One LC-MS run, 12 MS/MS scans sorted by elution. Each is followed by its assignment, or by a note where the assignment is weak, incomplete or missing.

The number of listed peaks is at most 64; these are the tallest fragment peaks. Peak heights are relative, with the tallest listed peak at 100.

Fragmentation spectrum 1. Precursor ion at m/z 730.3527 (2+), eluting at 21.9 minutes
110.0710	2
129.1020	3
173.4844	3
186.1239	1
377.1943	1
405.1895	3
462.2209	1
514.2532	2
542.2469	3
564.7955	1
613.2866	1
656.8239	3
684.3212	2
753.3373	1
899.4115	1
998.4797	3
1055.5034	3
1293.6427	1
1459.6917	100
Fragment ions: 462.2209 is y4; 405.1895 is b4; 542.2469 is b5 +H; 613.2866 is b6 +A; 684.3212 is b7 +A; 899.4115 is b9 +SQ; 998.4797 is b10 +V; 1055.5034 is b11 +G; 656.8239 is b13++ +KE; 753.3373 is b8-H2O; 377.1943 is a4; 514.2532 is a5; 1459.6917 is precursor; 110.0710 is immonium H
Best candidate: [Gln->pyro-Glu]-QGVHHAASQVGKEE, probability 99%

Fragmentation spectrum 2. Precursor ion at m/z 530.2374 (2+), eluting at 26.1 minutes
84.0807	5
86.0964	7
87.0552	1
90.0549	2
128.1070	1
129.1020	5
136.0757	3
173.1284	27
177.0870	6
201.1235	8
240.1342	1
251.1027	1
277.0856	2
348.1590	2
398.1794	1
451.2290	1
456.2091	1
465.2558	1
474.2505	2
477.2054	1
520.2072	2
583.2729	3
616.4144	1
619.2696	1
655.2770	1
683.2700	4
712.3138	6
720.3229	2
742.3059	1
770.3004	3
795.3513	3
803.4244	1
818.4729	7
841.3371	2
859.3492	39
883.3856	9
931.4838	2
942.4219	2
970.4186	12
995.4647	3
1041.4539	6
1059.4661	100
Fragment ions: 90.0549 is y1 +A; 177.0870 is y2 +S; 583.2729 is y5 +KDY; 712.3138 is y6 +E; 859.3492 is y7 +M[Oxidation]; 201.1235 is b2 +SI; 348.1590 is b3 +M[Oxidation]; 477.2054 is b4 +E; 720.3229 is b6 +KD; 883.3856 is b7 +Y; 970.4186 is b8 +S; 795.3513 is y7-CH4SO; 841.3371 is y7-H2O; 173.1284 is a2; 942.4219 is a8; 1059.4661 is precursor; 251.1027 is YS internal; 277.0856 is M[Oxidation]E internal; 520.2072 is M[Oxidation]EKD internal; 84.0807 is immonium K-NH3; 86.0964 is immonium L/I; 136.0757 is immonium Y
Best candidate: SIM[Oxidation]EKDYSA, probability 99%

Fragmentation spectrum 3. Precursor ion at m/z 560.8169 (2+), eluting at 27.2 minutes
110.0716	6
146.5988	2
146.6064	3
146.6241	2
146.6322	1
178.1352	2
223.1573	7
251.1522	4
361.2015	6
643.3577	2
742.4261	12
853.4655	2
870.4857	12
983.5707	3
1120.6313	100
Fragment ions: 742.4261 is y7; 870.4857 is y8 +Q; 983.5707 is y9 +I; 251.1522 is b2 +HI; 853.4655 is y8-NH3; 361.2015 is b3-H2O; 223.1573 is a2; 110.0716 is immonium H
Best candidate: HIQPGTVNRV, probability 85%; HLQPLRSAAGA, probability 5%

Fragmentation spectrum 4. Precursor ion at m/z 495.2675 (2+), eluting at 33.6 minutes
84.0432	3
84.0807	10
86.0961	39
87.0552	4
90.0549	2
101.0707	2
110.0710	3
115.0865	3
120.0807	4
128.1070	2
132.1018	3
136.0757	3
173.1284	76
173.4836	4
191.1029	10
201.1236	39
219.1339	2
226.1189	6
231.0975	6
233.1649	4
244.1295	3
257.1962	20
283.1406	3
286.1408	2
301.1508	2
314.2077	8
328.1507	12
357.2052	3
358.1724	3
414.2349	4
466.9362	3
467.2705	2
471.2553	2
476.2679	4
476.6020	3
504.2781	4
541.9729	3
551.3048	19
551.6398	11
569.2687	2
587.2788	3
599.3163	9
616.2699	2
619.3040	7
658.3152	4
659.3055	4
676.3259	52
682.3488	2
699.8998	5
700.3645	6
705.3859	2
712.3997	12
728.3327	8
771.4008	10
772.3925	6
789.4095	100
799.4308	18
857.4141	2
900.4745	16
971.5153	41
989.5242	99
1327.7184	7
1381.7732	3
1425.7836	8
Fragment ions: 90.0549 is y1 +A; 191.1029 is y2 +T; 504.2781 is y5 +KGQ; 619.3040 is y6 +D; 676.3259 is y7 +G; 789.4095 is y8 +L; 201.1236 is b2 +SL; 314.2077 is b3 +L; 799.4308 is b8; 900.4745 is b9 +T; 301.1508 is y3-H2O; 358.1724 is y4-H2O; 244.1295 is y5-NH3++; 658.3152 is y7-H2O; 659.3055 is y7-NH3; 771.4008 is y8-H2O; 173.1284 is a2; 989.5242 is precursor; 286.1408 is LGD internal; 414.2349 is LGDK internal; 84.0432 is immonium Q-NH3; 84.0807 is immonium K-NH3; 86.0961 is immonium L/I; 101.0707 is immonium Q
Best candidate: SLLGDKGQTA, probability 99%

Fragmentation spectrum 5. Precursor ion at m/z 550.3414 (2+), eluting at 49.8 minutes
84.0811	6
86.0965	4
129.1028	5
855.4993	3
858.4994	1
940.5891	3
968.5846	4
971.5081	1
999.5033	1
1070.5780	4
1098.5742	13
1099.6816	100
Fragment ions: 858.4994 is y7; 855.4993 is b7; 968.5846 is b8 +L; 940.5891 is a8; 84.0811 is immonium K-NH3; 86.0965 is immonium L/I
Best candidate: KLQEKVELL, probability 80%; KLQDELKLL, probability 10%

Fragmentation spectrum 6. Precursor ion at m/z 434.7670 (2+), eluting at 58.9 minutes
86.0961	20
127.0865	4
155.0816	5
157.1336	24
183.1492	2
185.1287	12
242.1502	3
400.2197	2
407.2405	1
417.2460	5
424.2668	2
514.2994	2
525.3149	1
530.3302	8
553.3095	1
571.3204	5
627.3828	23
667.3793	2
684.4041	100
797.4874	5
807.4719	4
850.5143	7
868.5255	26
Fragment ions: 417.2460 is y3 +RLE; 530.3302 is y4 +I; 627.3828 is y5 +P; 684.4041 is y6 +G; 797.4874 is y7 +L; 185.1287 is b2 +AL; 242.1502 is b3 +G; 400.2197 is y3-NH3; 667.3793 is y6-NH3; 157.1336 is a2; 868.5255 is precursor; 127.0865 is GP-CO internal; 155.0816 is GP internal; 424.2668 is GPIR internal; 86.0961 is immonium L/I
Best candidate: ALGPIRLE, probability 45%; ALGPIREL, probability 40%

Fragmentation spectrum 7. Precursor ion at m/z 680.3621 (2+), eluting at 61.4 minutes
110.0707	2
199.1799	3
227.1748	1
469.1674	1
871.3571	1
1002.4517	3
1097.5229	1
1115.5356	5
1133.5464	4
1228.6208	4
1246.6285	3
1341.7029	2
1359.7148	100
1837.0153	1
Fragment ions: 1133.5464 is y9; 1246.6285 is y10 +L; 227.1748 is b2 +IL; 1115.5356 is b9; 1228.6208 is b10 +L; 1097.5229 is b9-H2O; 199.1799 is a2; 1359.7148 is precursor; 110.0707 is immonium H
Best candidate: ILDESHYKELL, probability 90%

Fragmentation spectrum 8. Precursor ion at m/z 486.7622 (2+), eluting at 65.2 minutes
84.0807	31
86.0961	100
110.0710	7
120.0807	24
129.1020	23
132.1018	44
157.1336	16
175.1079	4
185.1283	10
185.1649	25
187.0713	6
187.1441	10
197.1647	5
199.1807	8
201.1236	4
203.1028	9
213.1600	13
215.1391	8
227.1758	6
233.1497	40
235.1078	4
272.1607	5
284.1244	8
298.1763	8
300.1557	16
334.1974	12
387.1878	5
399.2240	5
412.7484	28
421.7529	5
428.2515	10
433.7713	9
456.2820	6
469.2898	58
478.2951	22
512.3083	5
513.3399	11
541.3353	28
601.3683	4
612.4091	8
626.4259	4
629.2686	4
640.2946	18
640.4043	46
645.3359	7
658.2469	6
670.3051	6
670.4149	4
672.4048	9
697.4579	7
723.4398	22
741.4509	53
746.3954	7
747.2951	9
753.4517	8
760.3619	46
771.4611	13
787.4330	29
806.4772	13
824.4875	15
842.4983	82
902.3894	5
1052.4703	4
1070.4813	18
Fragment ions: 132.1018 is y1 +L; 645.3359 is y6; 760.3619 is y7 +D; 213.1600 is b2 +VI; 185.1283 is y2-H2O; 185.1649 is a2; 86.0961 is immonium L/I; 110.0710 is immonium H; 120.0807 is immonium F
Best candidate: VIDFTGHAL, probability 90%
Likely interfering peptide: KLGEIVTTI, 2+, precursor 487.30. Ions: 233.1497 is y2; 334.1974 is y3; 428.2515 is b4; 541.3353 is b5; 640.4043 is b6; 741.4509 is b7; 842.4983 is b8

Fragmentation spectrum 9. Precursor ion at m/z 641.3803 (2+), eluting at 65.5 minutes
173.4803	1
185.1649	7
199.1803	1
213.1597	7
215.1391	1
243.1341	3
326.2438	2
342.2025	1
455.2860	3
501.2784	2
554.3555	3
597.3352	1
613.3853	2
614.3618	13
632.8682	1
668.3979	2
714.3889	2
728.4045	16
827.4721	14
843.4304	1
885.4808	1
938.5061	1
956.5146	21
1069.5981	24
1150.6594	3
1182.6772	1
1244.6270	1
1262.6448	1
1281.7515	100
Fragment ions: 614.3618 is y5; 728.4045 is y6 +N; 827.4721 is y7 +V; 956.5146 is y8 +E; 1069.5981 is y9 +I; 1182.6772 is y10 +L; 213.1597 is b2 +VL; 326.2438 is b3 +I; 455.2860 is b4 +E; 554.3555 is b5 +V; 668.3979 is b6 +N; 1150.6594 is b10; 597.3352 is y5-NH3; 938.5061 is y8-H2O; 185.1649 is a2; 632.8682 is precursor-NH3++; 1281.7515 is precursor; 215.1391 is IE-CO internal; 243.1341 is IE internal; 342.2025 is IEV internal
Best candidate: VLIEVNPQTRI, probability 99%

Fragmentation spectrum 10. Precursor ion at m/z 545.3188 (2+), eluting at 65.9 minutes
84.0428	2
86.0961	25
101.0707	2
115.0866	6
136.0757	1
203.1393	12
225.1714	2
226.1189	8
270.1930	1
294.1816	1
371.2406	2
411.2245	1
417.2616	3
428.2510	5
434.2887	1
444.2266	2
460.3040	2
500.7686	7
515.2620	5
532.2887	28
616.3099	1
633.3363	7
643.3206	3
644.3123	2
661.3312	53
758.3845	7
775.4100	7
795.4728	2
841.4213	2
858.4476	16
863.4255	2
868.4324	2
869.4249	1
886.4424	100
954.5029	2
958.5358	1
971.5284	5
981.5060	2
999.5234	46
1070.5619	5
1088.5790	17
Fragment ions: 795.4728 is b7; 958.5358 is b8 +Y; 633.3363 is y5-NH3; 86.0961 is immonium L/I; 101.0707 is immonium Q; 136.0757 is immonium Y
Best candidate: KLTPNLQYI, probability 40%; GLSLGPPAPPAL, probability 5%
Likely interfering peptide: RLFDEPQLA, 2+, precursor 544.79. Ions: 203.1393 is y2; 270.1930 is b2; 417.2616 is b3; 428.2510 is y4; 532.2887 is b4; 661.3312 is b5; 758.3845 is b6; 886.4424 is b7; 999.5234 is b8

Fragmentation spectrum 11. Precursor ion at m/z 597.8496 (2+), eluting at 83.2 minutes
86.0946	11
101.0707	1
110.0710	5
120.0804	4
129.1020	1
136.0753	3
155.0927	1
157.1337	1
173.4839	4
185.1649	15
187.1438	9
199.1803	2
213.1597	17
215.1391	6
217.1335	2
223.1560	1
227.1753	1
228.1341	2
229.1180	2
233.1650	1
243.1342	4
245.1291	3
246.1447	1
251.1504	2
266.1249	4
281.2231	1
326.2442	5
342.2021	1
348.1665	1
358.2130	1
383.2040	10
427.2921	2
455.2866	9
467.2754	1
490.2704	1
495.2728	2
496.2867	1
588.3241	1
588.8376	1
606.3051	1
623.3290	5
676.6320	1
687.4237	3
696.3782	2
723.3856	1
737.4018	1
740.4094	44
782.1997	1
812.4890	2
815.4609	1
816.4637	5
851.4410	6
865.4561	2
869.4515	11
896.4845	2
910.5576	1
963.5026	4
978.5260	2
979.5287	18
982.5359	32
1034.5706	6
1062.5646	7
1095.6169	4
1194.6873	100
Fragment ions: 246.1447 is y2 +QV; 383.2040 is y3 +H; 496.2867 is y4 +I; 740.4094 is y6 +PF; 869.4515 is y7 +E; 982.5359 is y8 +L; 1095.6169 is y9 +L; 213.1597 is b2 +VL; 326.2442 is b3 +L; 455.2866 is b4 +E; 812.4890 is b7 +PFI; 228.1341 is y2-H2O; 229.1180 is y2-NH3; 723.3856 is y6-NH3; 851.4410 is y7-H2O; 185.1649 is a2; 427.2921 is a4; 588.8376 is precursor-H2O++; 1194.6873 is precursor; 199.1803 is LL-CO internal; 215.1391 is LE-CO internal; 217.1335 is PF-CO internal; 223.1560 is IH-CO internal; 227.1753 is LL internal; 243.1342 is LE internal; 245.1291 is PF internal; 251.1504 is IH internal; 266.1249 is HQ internal; 358.2130 is PFI internal; 495.2728 is PFIH internal; 623.3290 is PFIHQ internal; 86.0946 is immonium L/I; 101.0707 is immonium Q; 110.0710 is immonium H; 120.0804 is immonium F
Best candidate: VLLEPFIHQV, probability 99%

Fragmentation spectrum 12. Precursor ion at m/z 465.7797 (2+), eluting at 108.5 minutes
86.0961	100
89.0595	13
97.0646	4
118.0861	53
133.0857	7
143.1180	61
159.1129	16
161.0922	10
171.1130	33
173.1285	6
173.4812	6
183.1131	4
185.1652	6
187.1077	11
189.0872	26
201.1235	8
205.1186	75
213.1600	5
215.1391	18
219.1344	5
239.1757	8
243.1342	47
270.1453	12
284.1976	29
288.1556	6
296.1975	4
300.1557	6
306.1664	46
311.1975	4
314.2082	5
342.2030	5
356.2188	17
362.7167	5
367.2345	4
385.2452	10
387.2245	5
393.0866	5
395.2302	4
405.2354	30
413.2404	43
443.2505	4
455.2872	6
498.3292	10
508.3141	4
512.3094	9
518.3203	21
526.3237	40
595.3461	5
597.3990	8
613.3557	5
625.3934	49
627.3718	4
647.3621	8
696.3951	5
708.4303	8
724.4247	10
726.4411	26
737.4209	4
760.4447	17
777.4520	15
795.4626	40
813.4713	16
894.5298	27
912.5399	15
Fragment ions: 118.0861 is y1 +V; 205.1186 is y2 +S; 306.1664 is y3 +T; 405.2354 is y4 +V; 518.3203 is y5 +I; 647.3621 is y6 +E; 760.4447 is y7 +L; 171.1130 is b2 +GL; 284.1976 is b3 +L; 413.2404 is b4 +E; 526.3237 is b5 +I; 625.3934 is b6 +V; 726.4411 is b7 +T; 813.4713 is b8 +S; 187.1077 is y2-H2O; 288.1556 is y3-H2O; 387.2245 is y4-H2O; 395.2302 is b4-H2O; 508.3141 is b5-H2O; 708.4303 is b7-H2O; 795.4626 is b8-H2O; 143.1180 is a2; 385.2452 is a4; 498.3292 is a5; 597.3990 is a6; 161.0922 is TS-CO internal; 173.1285 is VT-CO internal; 183.1131 is VT-H2O internal; 185.1652 is IV-CO internal; 189.0872 is TS internal; 201.1235 is VT internal; 213.1600 is IV internal; 215.1391 is LE-CO internal; 243.1342 is LE internal; 296.1975 is IVT-H2O internal; 314.2082 is IVT internal; 342.2030 is EIV internal; 356.2188 is LLE internal; 443.2505 is EIVT internal; 455.2872 is LEIV internal; 86.0961 is immonium L/I
Best candidate: GLLEIVTSV, probability 99%

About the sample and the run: The sample was obtained from Homo sapiens. Which protease was used? None; the peptides were measured undigested. Mass spectrometer used: Orbitrap Fusion.